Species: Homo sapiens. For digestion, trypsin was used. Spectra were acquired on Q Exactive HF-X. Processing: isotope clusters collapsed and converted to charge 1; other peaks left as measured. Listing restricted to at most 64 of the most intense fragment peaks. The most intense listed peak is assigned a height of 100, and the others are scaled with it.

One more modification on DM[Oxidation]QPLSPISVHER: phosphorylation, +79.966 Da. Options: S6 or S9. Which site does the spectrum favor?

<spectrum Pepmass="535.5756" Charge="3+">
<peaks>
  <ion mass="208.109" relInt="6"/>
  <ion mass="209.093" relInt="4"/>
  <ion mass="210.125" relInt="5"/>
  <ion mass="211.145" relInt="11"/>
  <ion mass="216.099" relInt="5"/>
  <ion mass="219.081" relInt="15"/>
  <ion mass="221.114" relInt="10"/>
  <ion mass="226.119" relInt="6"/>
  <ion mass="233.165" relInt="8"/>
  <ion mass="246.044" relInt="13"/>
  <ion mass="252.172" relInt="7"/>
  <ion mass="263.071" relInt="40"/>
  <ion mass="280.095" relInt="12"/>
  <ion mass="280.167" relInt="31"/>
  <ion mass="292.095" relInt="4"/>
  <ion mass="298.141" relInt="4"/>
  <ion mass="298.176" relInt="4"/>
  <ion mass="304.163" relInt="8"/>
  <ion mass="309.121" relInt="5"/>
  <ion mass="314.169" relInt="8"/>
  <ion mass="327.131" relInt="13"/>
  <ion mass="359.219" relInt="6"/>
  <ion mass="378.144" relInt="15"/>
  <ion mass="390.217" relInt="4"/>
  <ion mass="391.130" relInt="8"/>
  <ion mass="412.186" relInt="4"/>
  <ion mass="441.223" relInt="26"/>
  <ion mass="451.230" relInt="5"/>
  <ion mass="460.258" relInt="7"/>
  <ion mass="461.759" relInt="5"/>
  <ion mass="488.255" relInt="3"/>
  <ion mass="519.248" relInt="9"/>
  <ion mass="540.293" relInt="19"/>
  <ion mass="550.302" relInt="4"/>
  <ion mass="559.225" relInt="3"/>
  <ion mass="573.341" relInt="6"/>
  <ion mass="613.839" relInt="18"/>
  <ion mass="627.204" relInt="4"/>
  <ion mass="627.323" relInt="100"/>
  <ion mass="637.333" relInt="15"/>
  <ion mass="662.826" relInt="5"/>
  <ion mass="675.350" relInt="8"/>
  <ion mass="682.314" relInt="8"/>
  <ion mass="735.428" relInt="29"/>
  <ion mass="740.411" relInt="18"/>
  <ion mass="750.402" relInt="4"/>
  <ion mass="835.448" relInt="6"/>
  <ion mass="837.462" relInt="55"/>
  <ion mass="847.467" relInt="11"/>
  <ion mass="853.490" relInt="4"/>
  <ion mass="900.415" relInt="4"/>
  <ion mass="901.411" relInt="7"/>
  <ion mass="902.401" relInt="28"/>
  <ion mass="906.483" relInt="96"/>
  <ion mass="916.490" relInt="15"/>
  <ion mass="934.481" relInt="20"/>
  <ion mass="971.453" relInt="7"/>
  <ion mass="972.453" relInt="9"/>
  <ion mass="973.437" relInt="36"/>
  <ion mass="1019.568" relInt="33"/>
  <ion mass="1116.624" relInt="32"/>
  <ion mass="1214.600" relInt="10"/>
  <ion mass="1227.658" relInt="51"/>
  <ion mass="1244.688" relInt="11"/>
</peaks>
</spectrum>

site: S6 | peptide: DM[Oxidation]QPLS[Phospho]PISVHER. Placement on S6 fits y5 at 627.323, y6 at 740.411 and y7 at 837.462; placement on S9 does not.

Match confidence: firm
Explained peaks: 627.323 -> y5, 906.483 -> y8-H3PO4, 837.462 -> y7, 263.071 -> b2, 1019.568 -> y9-H3PO4, 1116.624 -> y10-H3PO4, 280.167 -> internal-PIS-H2O, 441.223 -> y3, 540.293 -> y4, 740.411 -> y6, 378.144 -> internal-PLS[Phospho], 327.131 -> b3-CH4SO, 211.145 -> internal-PL, 1244.688 -> y11-H3PO4, 1214.600 -> y10, 221.114 -> y3++, 304.163 -> y2, 391.130 -> b3, 314.169 -> y5++, 226.119 -> internal-QP, 662.826 -> y11-H2O++, 298.176 -> internal-PIS